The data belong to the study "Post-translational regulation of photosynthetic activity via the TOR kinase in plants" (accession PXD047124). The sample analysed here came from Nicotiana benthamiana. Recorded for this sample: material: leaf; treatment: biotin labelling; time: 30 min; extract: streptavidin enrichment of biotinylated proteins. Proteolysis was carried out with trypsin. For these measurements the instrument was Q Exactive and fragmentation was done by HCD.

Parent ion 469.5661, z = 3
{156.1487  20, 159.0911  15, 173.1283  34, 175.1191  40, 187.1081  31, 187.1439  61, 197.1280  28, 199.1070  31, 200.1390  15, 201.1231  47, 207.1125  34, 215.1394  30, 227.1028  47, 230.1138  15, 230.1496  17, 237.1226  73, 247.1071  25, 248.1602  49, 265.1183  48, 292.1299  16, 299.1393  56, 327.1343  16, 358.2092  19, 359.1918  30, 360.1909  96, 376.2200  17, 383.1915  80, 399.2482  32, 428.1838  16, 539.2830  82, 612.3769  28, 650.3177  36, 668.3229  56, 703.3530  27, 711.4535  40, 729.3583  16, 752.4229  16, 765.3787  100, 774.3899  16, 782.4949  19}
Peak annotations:
- 248.1602: y2 +TK
- 376.2200: y3 +Q
- 539.2830: y4 +Y
- 668.3229: y5 +E
- 765.3787: y6 +P
- 383.1915: y6^2
- 215.1394: b2 +LT
- 230.1496: y2-H2O
- 358.2092: y3-H2O
- 359.1918: y3-NH3
- 650.3177: y5-H2O
- 197.1280: b2-H2O
- 360.1909: b3-H2O
- 187.1439: a2
- 199.1070: int(TP)
- 227.1028: int(PE)
- 230.1138: int(QT)
- 237.1226: int(TY-CO)
- 247.1071: int(TY-H2O)
- 265.1183: int(TY)
- 292.1299: int(YQ)
- 299.1393: int(YY-CO)
- 327.1343: int(YY)
- 428.1838: int(TYY)
Sequence: LTYYTPEYQTK (prob. 0.99)
Mods: none
Formula: C66H95N13O21
Precursor mass error: -0.1 ppm
Cleavages seen: 6 of 10
Precursor neutral mass: 1405.676 Da
Residues whose order the peaks leave open: L1-T2, Y3-T5, T10-K11